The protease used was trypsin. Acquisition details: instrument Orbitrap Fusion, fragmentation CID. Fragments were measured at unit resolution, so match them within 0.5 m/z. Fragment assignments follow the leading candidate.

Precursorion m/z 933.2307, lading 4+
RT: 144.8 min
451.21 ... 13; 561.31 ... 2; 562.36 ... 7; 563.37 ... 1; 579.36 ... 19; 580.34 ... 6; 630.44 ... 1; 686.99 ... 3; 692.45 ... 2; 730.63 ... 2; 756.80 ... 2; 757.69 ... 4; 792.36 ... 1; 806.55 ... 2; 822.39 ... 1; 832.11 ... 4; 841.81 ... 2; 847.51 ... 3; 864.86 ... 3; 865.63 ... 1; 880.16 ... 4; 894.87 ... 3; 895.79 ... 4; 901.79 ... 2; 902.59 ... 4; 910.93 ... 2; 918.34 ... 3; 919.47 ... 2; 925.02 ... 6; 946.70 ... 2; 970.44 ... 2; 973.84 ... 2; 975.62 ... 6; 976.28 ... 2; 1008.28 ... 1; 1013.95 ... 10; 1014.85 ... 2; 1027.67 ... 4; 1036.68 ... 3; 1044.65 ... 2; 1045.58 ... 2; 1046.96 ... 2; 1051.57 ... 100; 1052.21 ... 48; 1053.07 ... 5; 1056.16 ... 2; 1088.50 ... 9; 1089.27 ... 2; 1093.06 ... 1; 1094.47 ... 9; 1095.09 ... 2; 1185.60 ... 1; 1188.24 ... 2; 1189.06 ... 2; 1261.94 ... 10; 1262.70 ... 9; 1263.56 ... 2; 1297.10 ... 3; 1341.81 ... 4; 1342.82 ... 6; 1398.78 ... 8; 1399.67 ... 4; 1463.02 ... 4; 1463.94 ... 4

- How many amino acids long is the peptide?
  Number of residues: 26.

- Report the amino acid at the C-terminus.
  Lysine, K.

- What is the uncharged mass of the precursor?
  3728.894 Da, calculated as (m/z − 1.00728) × 4.

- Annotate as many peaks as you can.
  - 451.21: y(1) +K[TMTpro]
- 579.36: y(2) +Q
- 692.45: y(3) +L
- 806.55: y(4) +N
- 686.99: b(9)²⁺
- 880.16: b(13)²⁺
- 1188.24: b(18)²⁺
- 1261.94: b(19)²⁺ +F
- 1341.81: b(20)²⁺ +C[Carbamidomethyl]
- 1463.02: b(22)²⁺ +IE
- 1013.95: b(23)³⁺ +N
- 1051.57: b(24)³⁺ +L
- 561.31: y(2)-H2O
- 562.36: y(2)-NH3
- 1094.47: b(7)-H2O
- 563.37: y(2)-NH3 iso1
- 580.34: y(2) iso1

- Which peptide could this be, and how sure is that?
  [TMTpro]-HNQVESIFLSAIDMYGHQFC[Carbamidomethyl]IENLQK[TMTpro]
Match probability: 0.99
Lower-ranked matches: nothing close